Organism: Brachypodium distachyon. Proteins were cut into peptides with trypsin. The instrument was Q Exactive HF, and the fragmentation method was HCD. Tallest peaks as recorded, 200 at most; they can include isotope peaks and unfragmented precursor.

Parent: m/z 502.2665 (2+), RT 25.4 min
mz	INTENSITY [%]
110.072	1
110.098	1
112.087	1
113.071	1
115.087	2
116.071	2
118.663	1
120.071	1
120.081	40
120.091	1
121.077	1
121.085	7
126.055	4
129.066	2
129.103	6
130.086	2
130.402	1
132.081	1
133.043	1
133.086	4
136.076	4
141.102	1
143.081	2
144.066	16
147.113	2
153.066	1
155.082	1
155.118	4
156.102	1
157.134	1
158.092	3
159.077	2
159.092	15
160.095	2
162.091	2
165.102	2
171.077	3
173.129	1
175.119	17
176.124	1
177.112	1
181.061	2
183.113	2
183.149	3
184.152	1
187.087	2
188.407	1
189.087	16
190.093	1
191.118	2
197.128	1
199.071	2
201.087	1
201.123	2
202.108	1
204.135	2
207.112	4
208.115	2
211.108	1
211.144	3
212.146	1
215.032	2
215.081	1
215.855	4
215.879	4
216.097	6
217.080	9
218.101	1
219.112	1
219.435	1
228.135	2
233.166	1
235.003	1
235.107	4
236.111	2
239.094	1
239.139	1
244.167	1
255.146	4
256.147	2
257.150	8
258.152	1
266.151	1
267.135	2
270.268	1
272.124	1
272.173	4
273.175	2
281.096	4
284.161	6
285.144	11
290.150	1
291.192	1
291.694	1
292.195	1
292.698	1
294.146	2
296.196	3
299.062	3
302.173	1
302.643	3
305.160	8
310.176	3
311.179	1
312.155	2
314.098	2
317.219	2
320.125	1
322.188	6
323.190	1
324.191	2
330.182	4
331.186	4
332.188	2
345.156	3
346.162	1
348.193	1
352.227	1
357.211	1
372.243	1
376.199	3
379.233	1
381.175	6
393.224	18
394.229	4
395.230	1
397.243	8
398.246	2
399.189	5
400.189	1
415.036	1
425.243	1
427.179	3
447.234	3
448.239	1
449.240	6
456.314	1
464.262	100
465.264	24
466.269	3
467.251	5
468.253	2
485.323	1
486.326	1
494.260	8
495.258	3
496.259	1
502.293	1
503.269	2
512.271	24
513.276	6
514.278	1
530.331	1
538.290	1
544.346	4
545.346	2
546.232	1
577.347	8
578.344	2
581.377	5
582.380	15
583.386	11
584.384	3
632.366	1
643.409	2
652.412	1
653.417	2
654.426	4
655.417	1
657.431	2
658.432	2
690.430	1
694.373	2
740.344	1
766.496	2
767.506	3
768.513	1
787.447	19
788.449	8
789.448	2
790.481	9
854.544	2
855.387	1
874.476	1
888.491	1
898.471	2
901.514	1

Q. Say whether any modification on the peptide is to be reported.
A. Yes, this peptide has dehydration on D3.

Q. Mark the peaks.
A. {"175.119": "y1 +R", "322.188": "y2 +F", "393.224": "y3 +A", "464.262": "y4 +A", "577.347": "y5 +L", "690.430": "y6 +I", "787.447": "y7 +D(-18.01)", "888.491": "y8 +T", "217.080": "b2 +DT", "314.098": "b3 +D(-18.01)", "427.179": "b4 +I", "158.092": "y1-NH3", "305.160": "y2-NH3", "376.199": "y3-NH3", "447.234": "y4-NH3", "199.071": "b2-H2O", "189.087": "a2", "399.189": "a4", "115.087": "internal-AA-CO", "143.081": "internal-AA", "183.113": "internal-D(-18.01)I-CO", "191.118": "internal-AF-CO", "211.108": "internal-D(-18.01)I", "219.112": "internal-AF", "290.150": "internal-AAF", "294.146": "internal-TD(-18.01)I-H2O", "312.155": "internal-TD(-18.01)I", "324.191": "internal-D(-18.01)IL", "395.230": "internal-D(-18.01)ILA", "112.087": "imm. R-NH3", "120.081": "imm. F", "121.085": "imm. F isotope", "176.124": "y1 isotope", "323.190": "y2 isotope", "394.229": "y3 isotope", "400.189": "a4 isotope", "448.239": "y4-NH3 isotope", "465.264": "y4 isotope", "466.269": "y4 2nd isotope", "788.449": "y7 isotope", "789.448": "y7 2nd isotope"}

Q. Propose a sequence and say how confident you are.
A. DTD(-18.01)ILAAFR
How sure: fairly high, 85%